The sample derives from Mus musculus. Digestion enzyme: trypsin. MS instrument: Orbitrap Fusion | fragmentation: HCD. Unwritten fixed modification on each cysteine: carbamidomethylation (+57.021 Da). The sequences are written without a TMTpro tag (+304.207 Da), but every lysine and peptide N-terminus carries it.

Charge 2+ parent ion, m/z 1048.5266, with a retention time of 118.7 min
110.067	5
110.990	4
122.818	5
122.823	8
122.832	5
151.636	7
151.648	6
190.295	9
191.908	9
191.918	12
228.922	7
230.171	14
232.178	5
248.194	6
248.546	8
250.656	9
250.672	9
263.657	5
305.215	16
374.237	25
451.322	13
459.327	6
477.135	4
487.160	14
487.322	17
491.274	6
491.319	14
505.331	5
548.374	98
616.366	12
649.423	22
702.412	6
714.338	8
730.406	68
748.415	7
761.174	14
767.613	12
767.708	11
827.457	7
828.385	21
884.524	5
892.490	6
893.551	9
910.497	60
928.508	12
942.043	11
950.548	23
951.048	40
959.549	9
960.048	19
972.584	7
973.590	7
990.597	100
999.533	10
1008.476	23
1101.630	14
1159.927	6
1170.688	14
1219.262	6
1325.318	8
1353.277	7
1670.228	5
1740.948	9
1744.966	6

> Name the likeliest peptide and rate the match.
S[Phospho]LENPT[Phospho]PPFTPK
P(correct): 0.99
Could also be: none in contention

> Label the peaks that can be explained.
305.22 [cleaved tag], 451.32 [y1], 487.32 [b2-H3PO4], 548.37 [y2], 616.37 [b3-H3PO4], 649.42 [y3], 714.34 [b3], 730.41 [b4-H3PO4], 827.46 [b5-H3PO4], 828.39 [b4], 893.55 [y5], 972.58 [y6-H2O], 973.59 [y6-H2O isotope], 990.60 [y6], 999.53 [precursor-H3PO4++], 1008.48 [b6-H3PO4], 1170.69 [y8-H3PO4]